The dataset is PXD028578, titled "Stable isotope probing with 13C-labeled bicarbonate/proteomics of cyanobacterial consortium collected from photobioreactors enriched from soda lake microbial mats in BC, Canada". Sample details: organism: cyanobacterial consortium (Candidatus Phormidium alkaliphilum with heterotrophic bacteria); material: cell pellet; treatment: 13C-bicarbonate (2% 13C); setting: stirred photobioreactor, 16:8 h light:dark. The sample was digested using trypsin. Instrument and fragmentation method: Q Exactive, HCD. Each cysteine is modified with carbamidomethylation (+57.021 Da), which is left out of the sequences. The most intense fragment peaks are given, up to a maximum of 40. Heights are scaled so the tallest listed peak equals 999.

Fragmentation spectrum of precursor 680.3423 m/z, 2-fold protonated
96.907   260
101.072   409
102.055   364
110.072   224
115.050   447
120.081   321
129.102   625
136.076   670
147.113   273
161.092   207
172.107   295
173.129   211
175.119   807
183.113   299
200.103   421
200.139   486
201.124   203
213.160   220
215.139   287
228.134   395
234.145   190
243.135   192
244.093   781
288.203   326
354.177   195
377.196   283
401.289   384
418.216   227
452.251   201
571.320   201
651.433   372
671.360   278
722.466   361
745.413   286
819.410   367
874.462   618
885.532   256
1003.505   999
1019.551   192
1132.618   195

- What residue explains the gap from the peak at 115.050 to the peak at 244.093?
  Observed difference: 129.043. Matching residue: glutamate (E). Residue mass: 129.043.

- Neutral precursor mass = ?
  1358.670 Da, the result of (m/z minus 1.00728) times 2.

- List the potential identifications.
  GGEIEENTEILR
Assignment confidence: 99%
Also possible: nothing close

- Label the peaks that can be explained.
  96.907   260 n/a
101.072   409 n/a
102.055   364 imm. E
110.072   224 n/a
115.050   447 b2
120.081   321 n/a
129.102   625 n/a
136.076   670 n/a
147.113   273 n/a
161.092   207 n/a
172.107   295 n/a
173.129   211 n/a
175.119   807 y1
183.113   299 n/a
200.103   421 n/a
200.139   486 n/a
201.124   203 n/a
213.160   220 n/a
215.139   287 n/a
228.134   395 n/a
234.145   190 n/a
243.135   192 n/a
244.093   781 b3
288.203   326 y2
354.177   195 n/a
377.196   283 n/a
401.289   384 y3
418.216   227 n/a
452.251   201 n/a
571.320   201 n/a
651.433   372 n/a
671.360   278 n/a
722.466   361 n/a
745.413   286 y6
819.410   367 n/a
874.462   618 y7
885.532   256 n/a
1003.505   999 y8
1019.551   192 n/a
1132.618   195 n/a

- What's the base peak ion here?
  The ion y8 accounts for m/z 1003.505: the last 8 residues (EENTEILR), charge 1+.

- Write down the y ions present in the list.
  y1, y2, y3, y6, y7 and y8.

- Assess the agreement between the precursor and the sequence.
  Compared with the calculated m/z (680.3412), the error amounts to +1.7 ppm.